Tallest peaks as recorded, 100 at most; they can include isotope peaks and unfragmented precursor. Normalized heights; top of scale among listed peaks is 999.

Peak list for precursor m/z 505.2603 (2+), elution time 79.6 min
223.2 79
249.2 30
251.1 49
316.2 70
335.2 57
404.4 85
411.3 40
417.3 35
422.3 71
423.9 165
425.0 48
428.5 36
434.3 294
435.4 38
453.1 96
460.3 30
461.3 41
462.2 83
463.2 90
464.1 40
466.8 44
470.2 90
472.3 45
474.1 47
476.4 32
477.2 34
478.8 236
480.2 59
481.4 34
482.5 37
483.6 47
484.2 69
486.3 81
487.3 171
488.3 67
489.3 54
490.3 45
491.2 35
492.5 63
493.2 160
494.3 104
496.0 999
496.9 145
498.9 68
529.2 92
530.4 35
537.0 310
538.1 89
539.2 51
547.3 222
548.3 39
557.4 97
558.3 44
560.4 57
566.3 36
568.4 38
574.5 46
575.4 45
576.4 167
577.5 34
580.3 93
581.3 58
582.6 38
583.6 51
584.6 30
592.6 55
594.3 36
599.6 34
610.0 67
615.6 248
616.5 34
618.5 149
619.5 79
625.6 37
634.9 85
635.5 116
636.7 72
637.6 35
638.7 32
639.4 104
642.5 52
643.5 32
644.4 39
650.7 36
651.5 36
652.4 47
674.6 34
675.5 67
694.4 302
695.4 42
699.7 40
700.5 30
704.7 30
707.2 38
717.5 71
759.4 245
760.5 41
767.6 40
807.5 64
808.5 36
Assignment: SDIFIVC(cam)R
Reliability: secure
Calculated monoisotopic mass: 1008.5063 Da; Bonds covered: 5 of 7; Organism: Magallana gigas
Interpreted peaks: 335.2 (y2 +C(cam)R), 434.3 (y3 +V), 547.3 (y4 +I), 694.4 (y5 +F), 404.4 (y6^2 +I), 316.2 (b3 +SDI), 463.2 (b4 +F), 576.4 (b5 +I), 675.5 (b6 +V), 496.0 (parent-H2O^2), 435.4 (y3 isotope), 577.5 (b5 isotope), 695.4 (y5 isotope)

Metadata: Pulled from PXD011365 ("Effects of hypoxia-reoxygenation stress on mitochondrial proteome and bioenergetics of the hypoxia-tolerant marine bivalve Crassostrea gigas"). Sampled organism(s): Magallana gigas. The sample: material: gill mitochondria; extract: phosphoprotein-enriched mitochondrial proteins. Proteins were digested with trypsin. Which fragmentation method? CID. Fragment m/z values are accurate only to about 0.5.